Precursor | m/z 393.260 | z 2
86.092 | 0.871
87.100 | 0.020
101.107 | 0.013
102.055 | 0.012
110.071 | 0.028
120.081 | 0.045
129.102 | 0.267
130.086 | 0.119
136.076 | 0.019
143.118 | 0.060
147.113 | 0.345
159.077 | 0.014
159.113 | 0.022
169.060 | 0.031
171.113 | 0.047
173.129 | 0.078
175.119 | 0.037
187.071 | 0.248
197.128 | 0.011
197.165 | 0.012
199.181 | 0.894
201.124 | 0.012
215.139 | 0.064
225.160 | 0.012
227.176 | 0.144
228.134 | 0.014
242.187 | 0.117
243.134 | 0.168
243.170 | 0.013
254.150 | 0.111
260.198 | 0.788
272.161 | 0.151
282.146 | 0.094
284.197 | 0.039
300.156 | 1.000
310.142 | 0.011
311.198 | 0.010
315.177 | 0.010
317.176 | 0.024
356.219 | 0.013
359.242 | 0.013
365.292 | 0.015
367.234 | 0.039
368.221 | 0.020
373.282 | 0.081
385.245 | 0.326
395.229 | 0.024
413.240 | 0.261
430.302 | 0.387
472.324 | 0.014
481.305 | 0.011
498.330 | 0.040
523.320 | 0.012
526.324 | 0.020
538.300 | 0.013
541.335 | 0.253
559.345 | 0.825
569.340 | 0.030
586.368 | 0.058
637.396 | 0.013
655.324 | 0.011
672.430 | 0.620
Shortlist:
* IIEGILK, favoured, 65%
* IIEGLIK, outside chance, 35%
These differ only by I and L, which have the same mass.
Ion assignments for the first candidate:
y1+: 147.113
y2+: 260.198
y3+: 373.282
y4+: 430.302
y5+: 559.345
y6+: 672.430
b2+: 227.176
b3+: 356.219
b4+: 413.240
b5+: 526.324
y1-H2O+: 129.102
y1-NH3+: 130.086
y2-H2O+: 242.187
y2-NH3+: 243.170
y5-H2O+: 541.335
b4-H2O+: 395.229
a2+: 199.181
a4+: 385.245
a5+: 498.330
internal GI-CO: 143.118
internal EG-CO: 159.077
internal EG-H2O: 169.060
internal GI: 171.113
internal EG: 187.071
internal IE-CO: 215.139
internal IE: 243.134
internal IEG-H2O: 282.146
internal GIL: 284.197
internal IEG: 300.156
imm(K): 101.107
imm(E): 102.055

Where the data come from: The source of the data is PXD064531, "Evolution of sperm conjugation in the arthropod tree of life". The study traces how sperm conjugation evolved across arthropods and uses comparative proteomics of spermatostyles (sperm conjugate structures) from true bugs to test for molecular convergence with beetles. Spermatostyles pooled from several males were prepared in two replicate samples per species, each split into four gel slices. Sample conditions: organism: Cuerna striata; material: spermatostyles (pooled from several males); extract: SDS-PAGE gel slice, in-gel tryptic digest; fraction: gel slice 4. Protease: trypsin. Note that the instrument was Orbitrap Fusion Lumos.